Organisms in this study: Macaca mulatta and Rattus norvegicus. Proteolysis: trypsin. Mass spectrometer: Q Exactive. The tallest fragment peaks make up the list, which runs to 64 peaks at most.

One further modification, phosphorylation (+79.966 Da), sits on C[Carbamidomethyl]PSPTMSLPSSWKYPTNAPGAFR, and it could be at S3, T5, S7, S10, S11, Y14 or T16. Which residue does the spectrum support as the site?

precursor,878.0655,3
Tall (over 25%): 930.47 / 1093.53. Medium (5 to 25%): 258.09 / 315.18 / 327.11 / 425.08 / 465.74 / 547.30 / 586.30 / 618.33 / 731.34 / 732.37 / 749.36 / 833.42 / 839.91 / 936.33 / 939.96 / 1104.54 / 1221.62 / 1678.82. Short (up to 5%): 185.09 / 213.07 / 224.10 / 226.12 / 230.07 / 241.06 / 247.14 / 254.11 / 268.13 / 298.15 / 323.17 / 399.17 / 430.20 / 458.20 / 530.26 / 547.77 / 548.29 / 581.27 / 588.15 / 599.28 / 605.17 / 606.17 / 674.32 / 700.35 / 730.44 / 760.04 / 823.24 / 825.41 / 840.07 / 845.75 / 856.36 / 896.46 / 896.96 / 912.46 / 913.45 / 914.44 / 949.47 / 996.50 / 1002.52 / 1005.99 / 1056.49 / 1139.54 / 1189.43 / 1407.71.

With the modification at S3, the peptide reads C[Carbamidomethyl]PS[Phospho]PTMSLPSSWKYPTNAPGAFR. Take b3 at 425.08 and y20++ at 1104.54: this evidence fits S3 and not T5. ion(s): b3 at 425.08, y17++ at 939.96 and y20++ at 1104.54 | fits: S3 | does not fit: S7. For b3 at 425.08, y15++ at 839.91 and y15 at 1678.82, S3 gives a match and placement on S10 gives none.

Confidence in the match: confident
Fragment annotation: PS internal (185.09), APG internal (226.12), b2 (258.09), WK internal (315.18), b3-H3PO4 (327.11), b3 (425.08), PSSW internal (458.20), y9++ (465.74), y5-NH3 (530.26), y5 (547.30), PSSWK internal (586.30), b5-H2O (605.17), y6 (618.33), y7 (732.37), PSSWKY internal (749.36), b7-H2O (823.24), y8 (833.42), y15++ (839.91), b8-H3PO4 (856.36), y16++ (896.46), y16++ isotope (896.96), y9-H2O (912.46), y9-NH3 (913.45), y9 (930.47), b8-H2O (936.33), y17++ (939.96), y18-H2O++ (996.50), y10 (1093.53), y20++ (1104.54), y11 (1221.62), y12 (1407.71), y15 (1678.82)